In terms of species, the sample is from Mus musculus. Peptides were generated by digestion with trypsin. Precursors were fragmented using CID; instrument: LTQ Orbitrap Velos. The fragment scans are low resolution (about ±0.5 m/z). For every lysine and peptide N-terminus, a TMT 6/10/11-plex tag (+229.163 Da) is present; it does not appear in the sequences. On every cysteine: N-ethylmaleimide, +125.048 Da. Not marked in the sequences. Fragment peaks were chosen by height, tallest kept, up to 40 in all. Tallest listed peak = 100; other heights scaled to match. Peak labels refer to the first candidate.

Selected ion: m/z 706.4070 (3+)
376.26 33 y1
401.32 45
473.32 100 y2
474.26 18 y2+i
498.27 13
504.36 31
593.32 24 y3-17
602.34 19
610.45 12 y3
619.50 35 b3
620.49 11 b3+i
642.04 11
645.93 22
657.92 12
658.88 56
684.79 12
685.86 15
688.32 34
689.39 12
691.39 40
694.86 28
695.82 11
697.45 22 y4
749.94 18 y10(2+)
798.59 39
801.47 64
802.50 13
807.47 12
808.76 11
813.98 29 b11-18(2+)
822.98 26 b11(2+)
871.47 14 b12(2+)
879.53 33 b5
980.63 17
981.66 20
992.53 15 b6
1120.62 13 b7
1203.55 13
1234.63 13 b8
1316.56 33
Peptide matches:
1. IYLPYLQNWSHPK (99%)
Formula: C97[13C]8H155N21[15N]2O23 | Monoisotopic mass: 2116.1875 Da | Precursor mass error: +5.5 ppm | Bond coverage: 9 of 12 | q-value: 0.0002 | From protein: Ubiquitin-conjugating enzyme E2 variant 3 (Uevld, Q3U1V6) | Location: 109-121 | Observed mass: 2116.199 Da | Order taken from the database: I1-L3, P4-Y5